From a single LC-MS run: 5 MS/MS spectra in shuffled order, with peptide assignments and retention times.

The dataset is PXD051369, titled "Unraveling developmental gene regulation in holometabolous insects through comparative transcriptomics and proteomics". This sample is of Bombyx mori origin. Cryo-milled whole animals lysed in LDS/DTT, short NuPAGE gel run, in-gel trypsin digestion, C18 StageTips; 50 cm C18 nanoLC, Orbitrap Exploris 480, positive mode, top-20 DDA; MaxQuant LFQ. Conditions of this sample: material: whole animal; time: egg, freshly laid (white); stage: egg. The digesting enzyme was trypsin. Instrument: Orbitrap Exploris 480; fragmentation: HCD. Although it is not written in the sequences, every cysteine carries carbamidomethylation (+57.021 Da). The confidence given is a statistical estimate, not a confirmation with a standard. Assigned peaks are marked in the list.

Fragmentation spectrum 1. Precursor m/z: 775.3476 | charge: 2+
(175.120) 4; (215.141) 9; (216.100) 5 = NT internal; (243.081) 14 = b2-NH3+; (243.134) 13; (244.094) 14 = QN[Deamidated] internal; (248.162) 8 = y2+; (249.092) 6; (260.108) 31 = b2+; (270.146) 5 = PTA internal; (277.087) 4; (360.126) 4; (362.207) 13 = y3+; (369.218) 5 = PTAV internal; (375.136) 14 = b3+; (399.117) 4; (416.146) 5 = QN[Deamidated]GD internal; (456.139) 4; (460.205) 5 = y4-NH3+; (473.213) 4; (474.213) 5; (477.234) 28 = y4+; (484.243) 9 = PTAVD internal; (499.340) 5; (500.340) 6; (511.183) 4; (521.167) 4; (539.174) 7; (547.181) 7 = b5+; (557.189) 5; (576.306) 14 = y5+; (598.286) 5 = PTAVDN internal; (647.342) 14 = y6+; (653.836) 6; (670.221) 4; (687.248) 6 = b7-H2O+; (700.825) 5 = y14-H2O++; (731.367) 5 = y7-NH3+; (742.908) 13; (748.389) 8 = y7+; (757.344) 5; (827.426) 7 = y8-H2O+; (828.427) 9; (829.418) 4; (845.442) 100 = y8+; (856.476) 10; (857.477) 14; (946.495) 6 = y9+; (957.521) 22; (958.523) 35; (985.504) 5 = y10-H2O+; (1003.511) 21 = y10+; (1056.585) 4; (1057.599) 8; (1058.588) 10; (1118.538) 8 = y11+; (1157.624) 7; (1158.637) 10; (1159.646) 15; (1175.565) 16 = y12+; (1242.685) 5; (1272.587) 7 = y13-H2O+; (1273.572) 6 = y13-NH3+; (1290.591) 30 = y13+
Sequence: MQN[Deamidated]GDGTPTAVDNTK - high
tR = 36.3 min

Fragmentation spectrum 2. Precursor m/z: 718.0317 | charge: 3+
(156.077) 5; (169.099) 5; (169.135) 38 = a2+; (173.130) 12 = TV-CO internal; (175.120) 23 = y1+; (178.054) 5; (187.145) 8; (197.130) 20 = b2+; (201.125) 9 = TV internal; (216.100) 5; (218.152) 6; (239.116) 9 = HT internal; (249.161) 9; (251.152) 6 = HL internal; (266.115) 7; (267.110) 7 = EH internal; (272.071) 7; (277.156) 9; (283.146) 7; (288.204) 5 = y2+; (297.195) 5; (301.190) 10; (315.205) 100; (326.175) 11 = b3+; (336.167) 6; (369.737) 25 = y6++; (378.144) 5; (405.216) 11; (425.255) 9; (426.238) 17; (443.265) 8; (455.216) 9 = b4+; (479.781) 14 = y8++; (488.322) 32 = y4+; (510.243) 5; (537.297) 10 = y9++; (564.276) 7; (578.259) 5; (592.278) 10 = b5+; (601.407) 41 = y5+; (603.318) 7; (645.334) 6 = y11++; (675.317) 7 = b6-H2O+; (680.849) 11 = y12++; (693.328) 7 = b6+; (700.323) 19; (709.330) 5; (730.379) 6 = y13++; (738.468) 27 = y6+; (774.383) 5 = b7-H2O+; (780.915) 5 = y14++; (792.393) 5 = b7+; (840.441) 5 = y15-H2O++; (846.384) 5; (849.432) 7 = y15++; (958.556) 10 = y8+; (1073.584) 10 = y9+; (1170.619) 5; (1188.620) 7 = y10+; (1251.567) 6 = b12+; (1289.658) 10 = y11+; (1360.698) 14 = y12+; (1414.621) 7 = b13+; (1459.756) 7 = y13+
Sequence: PVEEHTVATDDGYHLTVLR - high
tR = 70.8 min

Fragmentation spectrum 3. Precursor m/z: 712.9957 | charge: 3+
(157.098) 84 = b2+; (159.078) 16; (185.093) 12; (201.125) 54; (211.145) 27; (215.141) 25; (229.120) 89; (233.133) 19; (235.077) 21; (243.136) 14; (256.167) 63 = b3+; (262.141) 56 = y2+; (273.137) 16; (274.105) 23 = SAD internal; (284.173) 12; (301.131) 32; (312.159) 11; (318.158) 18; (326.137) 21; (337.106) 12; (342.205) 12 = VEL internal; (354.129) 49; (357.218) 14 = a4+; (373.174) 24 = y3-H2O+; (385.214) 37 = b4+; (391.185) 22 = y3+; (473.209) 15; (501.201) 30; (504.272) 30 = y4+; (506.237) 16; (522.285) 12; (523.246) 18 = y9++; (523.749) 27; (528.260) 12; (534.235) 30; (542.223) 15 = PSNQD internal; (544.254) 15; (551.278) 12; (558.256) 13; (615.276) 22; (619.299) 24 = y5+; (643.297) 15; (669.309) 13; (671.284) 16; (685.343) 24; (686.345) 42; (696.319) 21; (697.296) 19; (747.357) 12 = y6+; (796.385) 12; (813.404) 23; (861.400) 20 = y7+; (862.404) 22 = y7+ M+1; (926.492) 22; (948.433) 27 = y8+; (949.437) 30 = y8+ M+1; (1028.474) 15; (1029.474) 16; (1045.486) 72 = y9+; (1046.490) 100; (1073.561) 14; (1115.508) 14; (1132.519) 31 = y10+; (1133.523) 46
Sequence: GVVELSADSM[Oxidation]SPSNQDLEDK - high
tR = 66.5 min

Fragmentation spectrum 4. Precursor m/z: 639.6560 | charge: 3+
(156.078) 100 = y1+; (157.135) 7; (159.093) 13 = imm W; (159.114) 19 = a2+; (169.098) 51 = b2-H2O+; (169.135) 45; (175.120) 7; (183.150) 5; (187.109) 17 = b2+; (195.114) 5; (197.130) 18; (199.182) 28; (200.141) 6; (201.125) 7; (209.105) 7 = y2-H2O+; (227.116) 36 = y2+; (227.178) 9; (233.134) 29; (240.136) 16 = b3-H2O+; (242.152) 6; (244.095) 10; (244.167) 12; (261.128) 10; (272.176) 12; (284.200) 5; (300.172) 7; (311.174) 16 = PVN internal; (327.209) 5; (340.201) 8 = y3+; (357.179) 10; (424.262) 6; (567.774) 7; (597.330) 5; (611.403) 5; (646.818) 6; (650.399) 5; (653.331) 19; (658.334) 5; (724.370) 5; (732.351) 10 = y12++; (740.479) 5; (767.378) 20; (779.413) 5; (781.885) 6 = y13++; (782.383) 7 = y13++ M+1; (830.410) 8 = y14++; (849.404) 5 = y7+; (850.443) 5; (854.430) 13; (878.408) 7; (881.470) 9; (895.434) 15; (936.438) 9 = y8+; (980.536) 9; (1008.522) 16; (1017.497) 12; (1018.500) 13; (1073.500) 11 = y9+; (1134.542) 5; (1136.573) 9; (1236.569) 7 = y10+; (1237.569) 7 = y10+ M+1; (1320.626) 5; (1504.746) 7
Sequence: VSAPVNLYHSHDAWLAH - high
tR = 77.4 min

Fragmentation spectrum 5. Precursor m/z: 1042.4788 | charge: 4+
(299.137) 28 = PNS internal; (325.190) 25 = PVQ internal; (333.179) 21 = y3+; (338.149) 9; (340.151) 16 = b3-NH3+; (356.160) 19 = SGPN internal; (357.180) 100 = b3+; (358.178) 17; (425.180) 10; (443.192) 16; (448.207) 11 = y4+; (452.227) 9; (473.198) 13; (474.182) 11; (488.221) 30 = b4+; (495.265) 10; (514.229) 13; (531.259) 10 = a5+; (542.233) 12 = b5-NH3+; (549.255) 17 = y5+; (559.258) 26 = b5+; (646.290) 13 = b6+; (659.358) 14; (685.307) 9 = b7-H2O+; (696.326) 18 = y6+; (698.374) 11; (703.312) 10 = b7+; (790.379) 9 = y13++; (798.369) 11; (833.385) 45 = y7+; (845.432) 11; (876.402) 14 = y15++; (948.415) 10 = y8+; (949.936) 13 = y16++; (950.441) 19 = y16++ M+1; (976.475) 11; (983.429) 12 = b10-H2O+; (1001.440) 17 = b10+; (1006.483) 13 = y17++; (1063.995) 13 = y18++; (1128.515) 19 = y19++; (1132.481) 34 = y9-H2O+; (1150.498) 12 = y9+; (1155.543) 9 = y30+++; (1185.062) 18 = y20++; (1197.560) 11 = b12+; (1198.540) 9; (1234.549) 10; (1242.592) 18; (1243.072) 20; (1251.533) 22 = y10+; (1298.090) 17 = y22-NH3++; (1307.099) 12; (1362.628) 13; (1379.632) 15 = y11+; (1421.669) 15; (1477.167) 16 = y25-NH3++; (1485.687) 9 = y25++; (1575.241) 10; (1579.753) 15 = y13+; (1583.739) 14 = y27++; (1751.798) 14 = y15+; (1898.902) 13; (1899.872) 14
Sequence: NIEMASGPNSPVQTEQDIEDIFGDSLKTW[Oxidation]DHFTDDAK - fairly high
tR = 113.5 min